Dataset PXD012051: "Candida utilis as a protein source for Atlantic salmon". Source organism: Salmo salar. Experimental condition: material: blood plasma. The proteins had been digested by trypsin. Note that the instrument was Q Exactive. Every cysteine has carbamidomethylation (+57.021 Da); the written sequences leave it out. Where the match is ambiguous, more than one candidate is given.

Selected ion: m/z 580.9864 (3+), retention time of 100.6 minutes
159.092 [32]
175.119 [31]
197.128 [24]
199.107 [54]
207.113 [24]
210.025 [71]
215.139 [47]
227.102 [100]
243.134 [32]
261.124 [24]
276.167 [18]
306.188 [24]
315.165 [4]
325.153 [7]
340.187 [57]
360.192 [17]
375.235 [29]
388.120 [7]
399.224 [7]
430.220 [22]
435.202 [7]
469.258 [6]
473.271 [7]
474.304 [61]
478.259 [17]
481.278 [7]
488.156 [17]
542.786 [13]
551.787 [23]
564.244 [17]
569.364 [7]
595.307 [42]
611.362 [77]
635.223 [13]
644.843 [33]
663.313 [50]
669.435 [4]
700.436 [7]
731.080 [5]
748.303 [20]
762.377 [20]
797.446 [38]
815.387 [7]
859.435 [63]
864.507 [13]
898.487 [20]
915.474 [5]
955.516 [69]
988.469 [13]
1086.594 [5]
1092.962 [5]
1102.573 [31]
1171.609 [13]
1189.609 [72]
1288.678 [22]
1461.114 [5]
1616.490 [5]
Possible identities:
1) LPEIVSFGTWHVVTR, 0.99
Modified residues: none
Calculated mass: 1739.9359 Da
Explained intensity: 66%
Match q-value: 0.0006
Measured neutral mass: 1739.937 Da
Order not fixed by the main ion series: L1-E3
Fragment annotation: {"imm. W": 159.092, "y1": 175.119, "internal-PE-CO": 199.107, "internal-EI-CO": 215.139, "internal-PE": 227.102, "internal-EI": 243.134, "y2": 276.167, "y5++": 306.188, "b3": 340.187, "y3": 375.235, "y6++": 399.224, "y8-H2O++": 469.258, "y4": 474.304, "y8++": 478.259, "y9-H2O++": 542.786, "y9++": 551.787, "y10++": 595.307, "y5": 611.362, "y11++": 644.843, "y6": 797.446, "y7": 898.487, "y8": 955.516, "y9": 1102.573, "y10-H2O": 1171.609, "y10": 1189.609, "y11": 1288.678}